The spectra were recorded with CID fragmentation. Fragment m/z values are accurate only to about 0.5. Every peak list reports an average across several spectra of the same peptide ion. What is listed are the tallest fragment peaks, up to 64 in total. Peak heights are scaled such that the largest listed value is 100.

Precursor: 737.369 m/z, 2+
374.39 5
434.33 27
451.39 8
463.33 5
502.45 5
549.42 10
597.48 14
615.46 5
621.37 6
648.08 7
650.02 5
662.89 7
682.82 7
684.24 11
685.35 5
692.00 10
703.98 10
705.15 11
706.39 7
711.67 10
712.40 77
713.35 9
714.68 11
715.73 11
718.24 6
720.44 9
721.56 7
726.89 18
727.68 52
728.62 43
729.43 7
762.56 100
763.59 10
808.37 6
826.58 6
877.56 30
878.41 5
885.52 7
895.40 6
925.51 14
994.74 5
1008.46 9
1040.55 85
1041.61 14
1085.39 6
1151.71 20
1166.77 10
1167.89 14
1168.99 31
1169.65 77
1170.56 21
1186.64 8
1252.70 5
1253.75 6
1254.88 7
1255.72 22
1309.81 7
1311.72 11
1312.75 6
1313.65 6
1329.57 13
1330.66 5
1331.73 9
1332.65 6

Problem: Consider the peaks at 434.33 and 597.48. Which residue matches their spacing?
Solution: They sit 163.15 apart, and that matches tyrosine (Y) (residue mass 163.06).

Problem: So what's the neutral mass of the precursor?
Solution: 1472.723 Da [(m/z − 1.00728) × 2].

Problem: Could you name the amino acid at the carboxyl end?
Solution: It is arginine (R).

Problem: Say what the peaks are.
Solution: 549.42 (y4) | 762.56 (y6 +NV) | 877.56 (y7 +D) | 1040.55 (y8 +Y) | 434.33 (b1 +[iTRAQ8plex]-E) | 597.48 (b2 +Y) | 712.40 (b3 +D) | 826.58 (b4 +N) | 925.51 (b5 +V) | 1186.64 (b7 +C[Carbamidomethyl]T) | 808.37 (b4-H2O) | 1169.65 (b7-NH3) | 713.35 (b3 M+1) | 763.59 (y6 M+1) | 878.41 (y7 M+1) | 1041.61 (y8 M+1) | 1170.56 (b7-NH3 M+1)

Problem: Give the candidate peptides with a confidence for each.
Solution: [iTRAQ8plex]-EYDNVC[Carbamidomethyl]TLR - confident

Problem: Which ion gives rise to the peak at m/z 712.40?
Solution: The ion b3 accounts for m/z 712.40: the first 3 residues (EYD), charge 1+.